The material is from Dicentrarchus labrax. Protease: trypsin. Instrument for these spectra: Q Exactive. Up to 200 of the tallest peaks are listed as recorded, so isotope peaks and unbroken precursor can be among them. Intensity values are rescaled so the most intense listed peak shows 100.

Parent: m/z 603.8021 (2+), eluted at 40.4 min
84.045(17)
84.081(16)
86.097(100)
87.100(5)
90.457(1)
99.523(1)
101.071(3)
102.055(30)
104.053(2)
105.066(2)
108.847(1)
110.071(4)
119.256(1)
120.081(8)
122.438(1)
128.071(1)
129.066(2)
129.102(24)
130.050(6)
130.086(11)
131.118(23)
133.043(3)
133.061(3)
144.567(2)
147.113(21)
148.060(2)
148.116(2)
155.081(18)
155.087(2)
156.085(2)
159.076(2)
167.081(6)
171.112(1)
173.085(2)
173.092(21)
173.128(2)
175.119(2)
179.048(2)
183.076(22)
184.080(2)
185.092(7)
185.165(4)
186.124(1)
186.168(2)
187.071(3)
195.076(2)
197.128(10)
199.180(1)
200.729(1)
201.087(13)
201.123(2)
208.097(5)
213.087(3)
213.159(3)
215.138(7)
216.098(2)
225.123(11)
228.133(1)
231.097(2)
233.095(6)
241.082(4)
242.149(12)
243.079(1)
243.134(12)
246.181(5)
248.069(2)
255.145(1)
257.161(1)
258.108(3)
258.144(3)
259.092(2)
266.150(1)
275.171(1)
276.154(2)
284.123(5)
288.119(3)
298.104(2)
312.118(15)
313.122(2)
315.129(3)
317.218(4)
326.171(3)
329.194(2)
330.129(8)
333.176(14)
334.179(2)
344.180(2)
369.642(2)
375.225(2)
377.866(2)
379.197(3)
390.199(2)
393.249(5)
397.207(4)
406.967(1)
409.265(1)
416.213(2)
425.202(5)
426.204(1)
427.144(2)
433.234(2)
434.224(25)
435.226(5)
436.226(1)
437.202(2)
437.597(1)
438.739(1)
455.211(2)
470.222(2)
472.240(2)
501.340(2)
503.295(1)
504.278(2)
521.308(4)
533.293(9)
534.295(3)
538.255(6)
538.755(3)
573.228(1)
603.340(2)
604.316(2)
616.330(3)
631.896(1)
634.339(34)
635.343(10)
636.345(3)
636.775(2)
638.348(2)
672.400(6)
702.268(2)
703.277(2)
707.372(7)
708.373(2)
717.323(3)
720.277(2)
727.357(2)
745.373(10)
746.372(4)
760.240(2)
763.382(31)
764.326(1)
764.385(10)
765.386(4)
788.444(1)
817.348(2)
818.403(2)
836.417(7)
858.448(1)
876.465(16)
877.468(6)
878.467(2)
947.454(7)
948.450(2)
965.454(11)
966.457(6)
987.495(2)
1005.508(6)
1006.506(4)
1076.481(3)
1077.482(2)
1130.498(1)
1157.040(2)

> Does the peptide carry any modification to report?
None.

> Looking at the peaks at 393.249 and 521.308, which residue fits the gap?
The gap equals 128.059 and corresponds to glutamine (Q), which has a residue mass of 128.059.

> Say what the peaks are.
147.113 y1+ +K, 246.181 y2+ +V, 393.249 y3+ +F, 521.308 y4+ +Q, 707.372 y6+ +GE, 836.417 y7+ +E, 965.454 y8+ +E, 242.149 b2+ +LQ, 129.102 y1-H2O+, 130.086 y1-NH3+, 503.295 y4-H2O+, 504.278 y4-NH3+, 818.403 y7-H2O+, 947.454 y8-H2O+, 1076.481 y9-NH3+, 538.255 y9-H2O++, 225.123 b2-NH3+, 315.129 int GEQ, 84.045 Imm-E-H2O, 84.081 Imm-K-NH3, 86.097 Imm-L/I, 101.071 Imm-Q, 102.055 Imm-E, 120.081 Imm-F, 87.100 Imm-L/I isotope, 148.116 y1+ isotope, 538.755 y9-H2O++ isotope, 708.373 y6+ isotope, 948.450 y8-H2O+ isotope, 966.457 y8+ isotope, 1077.482 y9-NH3+ isotope

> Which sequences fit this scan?
- LQEEGEQFVK [98%]
Likely interfering peptide: EAELETVTGEK (2+), giving 201.087 b2+, 276.154 y2+, 330.129 b3+, 333.176 y3+, 434.224 y4+, 533.293 y5+, 634.339 y6+, 763.382 y7+, 876.465 y8+, 1005.508 y9+